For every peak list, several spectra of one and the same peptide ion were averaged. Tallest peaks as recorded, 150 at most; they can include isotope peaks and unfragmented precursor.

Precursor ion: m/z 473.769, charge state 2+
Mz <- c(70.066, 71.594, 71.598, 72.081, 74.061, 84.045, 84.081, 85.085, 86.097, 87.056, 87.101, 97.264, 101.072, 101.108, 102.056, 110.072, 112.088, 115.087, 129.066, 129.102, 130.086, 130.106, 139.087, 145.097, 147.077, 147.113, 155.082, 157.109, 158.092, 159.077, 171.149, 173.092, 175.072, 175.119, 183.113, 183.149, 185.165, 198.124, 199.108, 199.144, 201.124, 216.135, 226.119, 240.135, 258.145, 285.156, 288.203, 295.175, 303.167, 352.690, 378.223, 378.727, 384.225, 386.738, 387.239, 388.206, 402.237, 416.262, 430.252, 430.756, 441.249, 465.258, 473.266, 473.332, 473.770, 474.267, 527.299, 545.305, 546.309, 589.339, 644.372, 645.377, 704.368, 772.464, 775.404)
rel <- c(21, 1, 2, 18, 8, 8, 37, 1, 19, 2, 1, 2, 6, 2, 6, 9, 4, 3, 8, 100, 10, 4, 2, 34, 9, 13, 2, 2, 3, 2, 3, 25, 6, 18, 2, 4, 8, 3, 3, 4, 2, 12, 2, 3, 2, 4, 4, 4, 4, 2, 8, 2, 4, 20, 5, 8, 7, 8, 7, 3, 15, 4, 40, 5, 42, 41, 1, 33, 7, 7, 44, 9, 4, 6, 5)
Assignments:
m/z 175.12: y1
m/z 288.20: y2
m/z 416.26: y3
m/z 545.31: y4
m/z 644.37: y5
m/z 772.46: y6
m/z 386.74: y6++
m/z 430.25: y7++
m/z 175.07: b2
m/z 303.17: b3
m/z 402.24: b4
m/z 157.11: y1-H2O
m/z 158.09: y1-NH3
m/z 527.30: y4-H2O
m/z 378.22: y6-NH3++
m/z 285.16: b3-H2O
m/z 384.23: b4-H2O
m/z 147.08: a2
m/z 465.26: prec-NH3++
m/z 473.77: prec++
m/z 72.08: imm V
m/z 84.05: imm E-H2O
m/z 84.08: imm K-NH3
m/z 86.10: imm L/I
m/z 101.07: imm Q
m/z 101.11: imm K
m/z 102.06: imm E
m/z 112.09: imm R-NH3
m/z 85.09: imm K-NH3 isotope
m/z 87.10: imm L/I isotope
m/z 378.73: y6-NH3++ isotope
m/z 387.24: y6++ isotope
m/z 430.76: y7++ isotope
m/z 474.27: prec++ isotope
m/z 546.31: y4 isotope
m/z 645.38: y5 isotope
ID: SSKVEQLR
P(correct): 0.99
Modified residues: none | Monoisotopic mass: 945.5243 Da | Intensity explained: 51% | Protein match: Methionine synthase (metH, P13009)

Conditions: Sample origin: Escherichia coli. Acquired with HCD fragmentation.